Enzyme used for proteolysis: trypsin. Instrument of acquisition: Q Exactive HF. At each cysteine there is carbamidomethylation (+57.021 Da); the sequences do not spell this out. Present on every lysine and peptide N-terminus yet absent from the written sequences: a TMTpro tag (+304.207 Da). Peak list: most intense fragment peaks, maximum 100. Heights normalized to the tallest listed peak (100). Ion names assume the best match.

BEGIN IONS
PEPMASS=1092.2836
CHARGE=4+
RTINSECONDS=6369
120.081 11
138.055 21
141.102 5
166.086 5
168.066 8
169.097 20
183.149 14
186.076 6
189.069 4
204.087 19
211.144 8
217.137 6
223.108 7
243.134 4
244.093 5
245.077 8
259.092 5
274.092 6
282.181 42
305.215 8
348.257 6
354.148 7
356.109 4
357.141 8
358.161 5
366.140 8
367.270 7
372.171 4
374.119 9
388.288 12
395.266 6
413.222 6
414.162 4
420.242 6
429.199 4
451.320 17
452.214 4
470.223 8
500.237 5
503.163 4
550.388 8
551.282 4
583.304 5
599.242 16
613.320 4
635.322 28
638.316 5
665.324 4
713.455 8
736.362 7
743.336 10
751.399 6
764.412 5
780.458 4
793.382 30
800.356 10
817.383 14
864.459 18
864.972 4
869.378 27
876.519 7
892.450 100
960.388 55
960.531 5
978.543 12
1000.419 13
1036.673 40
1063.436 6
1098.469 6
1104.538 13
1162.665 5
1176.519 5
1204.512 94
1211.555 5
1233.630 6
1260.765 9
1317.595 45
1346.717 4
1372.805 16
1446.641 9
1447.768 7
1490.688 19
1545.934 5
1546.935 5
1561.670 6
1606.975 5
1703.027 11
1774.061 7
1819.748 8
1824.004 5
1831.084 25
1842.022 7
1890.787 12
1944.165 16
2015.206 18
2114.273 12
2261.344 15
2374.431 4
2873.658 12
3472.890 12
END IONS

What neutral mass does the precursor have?
4365.105 Da, obtained as 4 × (m/z − 1.00728).

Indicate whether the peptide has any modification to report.
No, there is none to report.

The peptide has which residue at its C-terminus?
That is phenylalanine (F).

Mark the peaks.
{"y1+ +F": 166.09, "y2+ +G": 223.11, "y3+ +M": 354.15, "y6+ +PAI": 635.32, "y11+": 1104.54, "b1+ +D": 420.24, "b2+ +Y": 583.30, "b3+ +C": 743.34, "b4+ +G": 800.36, "b5+ +C": 960.39, "b7+ +MI": 1204.51, "b8+ +I": 1317.60, "b9+ +E": 1446.64, "b10+ +D": 1561.67, "b12+ +EE": 1819.75, "b13+ +A": 1890.79, "a7+": 1176.52, "internal-API": 282.18, "internal-EDE-H2O": 356.11, "internal-PDGS": 357.14, "internal-IED": 358.16, "internal-EDE": 374.12, "internal-PIAI": 395.27, "internal-PAIM": 413.22, "internal-PDGSL": 470.22, "internal-EDEE": 503.16, "internal-DDTK": 764.41, "immonium F": 120.08, "whole tag": 305.22}

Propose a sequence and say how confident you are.
DYCGCMIIEDEEAPIAITLDDTKPDGSLPAIMGF, 99%

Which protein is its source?
Amine oxidase [flavin-containing] A (Maoa, P21396), residues 319 to 352.